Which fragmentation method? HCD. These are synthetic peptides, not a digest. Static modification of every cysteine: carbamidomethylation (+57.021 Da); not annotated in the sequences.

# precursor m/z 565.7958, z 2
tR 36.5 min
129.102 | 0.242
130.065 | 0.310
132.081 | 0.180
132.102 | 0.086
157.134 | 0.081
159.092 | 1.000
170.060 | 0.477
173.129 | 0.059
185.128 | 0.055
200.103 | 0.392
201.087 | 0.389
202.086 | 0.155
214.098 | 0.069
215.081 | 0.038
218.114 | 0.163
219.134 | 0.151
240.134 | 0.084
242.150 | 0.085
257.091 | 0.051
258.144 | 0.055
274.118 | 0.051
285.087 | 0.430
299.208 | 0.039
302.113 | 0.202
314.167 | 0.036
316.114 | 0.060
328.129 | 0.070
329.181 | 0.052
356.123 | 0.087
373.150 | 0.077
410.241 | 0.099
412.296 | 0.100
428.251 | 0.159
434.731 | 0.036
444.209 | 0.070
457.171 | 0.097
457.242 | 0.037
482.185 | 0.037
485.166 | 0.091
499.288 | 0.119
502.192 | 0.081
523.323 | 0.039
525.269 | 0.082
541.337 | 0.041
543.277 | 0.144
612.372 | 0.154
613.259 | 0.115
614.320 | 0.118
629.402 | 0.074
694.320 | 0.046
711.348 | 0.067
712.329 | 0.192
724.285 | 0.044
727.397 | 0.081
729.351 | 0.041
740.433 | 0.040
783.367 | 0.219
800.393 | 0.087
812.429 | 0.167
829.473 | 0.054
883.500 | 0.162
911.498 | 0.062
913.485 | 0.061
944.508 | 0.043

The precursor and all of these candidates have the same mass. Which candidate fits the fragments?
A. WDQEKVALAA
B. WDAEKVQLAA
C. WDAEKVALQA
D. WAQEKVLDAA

C, namely WDAEKVALQA. Count the b and y ions that match: 3 for A, 7 for B, 11 for C and 1 for D.

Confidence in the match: 0.99
Fragment assignments: imm. W 159.092, y2-H2O 200.103, y2-NH3 201.087, y2 218.114, a2 274.118, int(KVA) 299.208, b2 302.113, y3-NH3 314.167, int(DAE) 316.114, int(AEK) 329.181, b3 373.150, int(AEKV) 428.251, int(DAEK) 444.209, b8(2+) 457.242, b4 502.192, y6-NH3 612.372, b5-NH3 613.259, y6 629.402, b6-H2O 711.348, b6-NH3 712.329, b6 729.351, y7-H2O 740.433, b7-NH3 783.367, b7 800.393, y8 829.473, b8 913.485, y9 944.508